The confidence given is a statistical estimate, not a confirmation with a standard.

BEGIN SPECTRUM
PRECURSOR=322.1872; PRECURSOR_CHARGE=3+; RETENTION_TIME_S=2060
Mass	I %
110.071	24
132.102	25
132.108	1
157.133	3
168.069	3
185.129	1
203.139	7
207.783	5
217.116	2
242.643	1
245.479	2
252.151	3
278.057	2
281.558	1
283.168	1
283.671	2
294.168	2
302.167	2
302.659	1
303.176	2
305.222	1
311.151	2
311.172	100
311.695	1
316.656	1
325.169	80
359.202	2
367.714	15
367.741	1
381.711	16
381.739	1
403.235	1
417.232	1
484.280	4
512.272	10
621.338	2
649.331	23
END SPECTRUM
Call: HRAFHLAL
Confidence in the match: firm, 99%
Not ruled out: none
Mass error: -0.5 ppm | Share of listed intensity explained: 56% | Bonds covered: 5 of 7 | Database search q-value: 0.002 | Protein: Dol-P-Man:Man(5)GlcNAc(2)-PP-Dol alpha-1,3-mannosyltransferase (ALG3, Q92685) | Taxon: Homo sapiens | Measured neutral mass: 963.540 Da | Order not shown by the fragments: H1-R2, A3-F4
Annotated peaks:
ion	m/z
y1 +L	132.102
y2 +A	203.139
b2 +HR	294.168
b4 +AF	512.272
b5 +H	649.331
b5++	325.169
b6++ +L	381.711
b7++ +A	417.232
y2-H2O	185.129
b5-NH3++	316.656
a4	484.280
a5	621.338
H immonium	110.071

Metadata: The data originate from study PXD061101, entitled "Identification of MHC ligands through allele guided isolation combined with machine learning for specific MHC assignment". Organism: Homo sapiens. Sample conditions: strain: LP-1; material: cell line MHC class I immunopeptides; extract: 50% acetonitrile C18 elution. Was there a digestion step? No, the peptides were measured without protease treatment. Fragmentation: HCD; instrument: Q Exactive.